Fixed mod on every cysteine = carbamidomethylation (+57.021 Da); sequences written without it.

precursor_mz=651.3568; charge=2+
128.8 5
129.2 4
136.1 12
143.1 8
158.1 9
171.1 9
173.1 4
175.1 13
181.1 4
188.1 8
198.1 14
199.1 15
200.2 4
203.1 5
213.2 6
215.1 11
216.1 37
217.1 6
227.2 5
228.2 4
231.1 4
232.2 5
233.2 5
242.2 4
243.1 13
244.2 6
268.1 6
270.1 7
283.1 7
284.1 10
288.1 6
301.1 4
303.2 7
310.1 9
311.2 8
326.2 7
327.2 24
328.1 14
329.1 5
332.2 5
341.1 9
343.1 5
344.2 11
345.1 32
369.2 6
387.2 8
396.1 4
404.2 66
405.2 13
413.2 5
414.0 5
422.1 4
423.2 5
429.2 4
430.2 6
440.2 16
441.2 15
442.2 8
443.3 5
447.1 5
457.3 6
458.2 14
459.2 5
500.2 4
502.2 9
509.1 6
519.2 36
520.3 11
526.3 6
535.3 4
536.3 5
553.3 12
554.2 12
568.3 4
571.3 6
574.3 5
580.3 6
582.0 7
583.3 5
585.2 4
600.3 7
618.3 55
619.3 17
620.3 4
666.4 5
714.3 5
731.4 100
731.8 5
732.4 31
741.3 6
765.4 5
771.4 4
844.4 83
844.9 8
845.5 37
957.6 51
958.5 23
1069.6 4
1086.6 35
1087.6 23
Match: NTELLLVDTAGR
Match probability: 0.99
Alternative assignments: nothing close
Formula: C55H96N16O20
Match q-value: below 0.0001
Matched peaks: y1 175.1; y2 232.2; y3 303.2; y4 404.2; y5 519.2; y6 618.3; y6++ 310.1; y7 731.4; y8 844.4; y9 957.6; y10 1086.6; b2 216.1; b3 345.1; b4 458.2; b5 571.3; y1-NH3 158.1; y2-NH3 215.1; y4-NH3 387.2; y5-NH3 502.2; y6-H2O 600.3; y10-NH3 1069.6; b2-H2O 198.1; b2-NH3 199.1; b3-H2O 327.2; b4-H2O 440.2; b5-H2O 553.3; b6-H2O 666.4; b7-H2O 765.4; a2 188.1; a4 430.2; y4 isotope 405.2; b4 isotope 459.2; y5 isotope 520.3; y6 isotope 619.3; y9 isotope 958.5; y10 isotope 1087.6

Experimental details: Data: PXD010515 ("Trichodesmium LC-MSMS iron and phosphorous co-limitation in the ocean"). The biological source of the sample is Trichodesmium erythraeum IMS101. Experimental condition: strain: IMS101. Cleaved with trypsin. Instrument | Orbitrap Fusion. The fragment scans are low resolution (about ±0.5 m/z).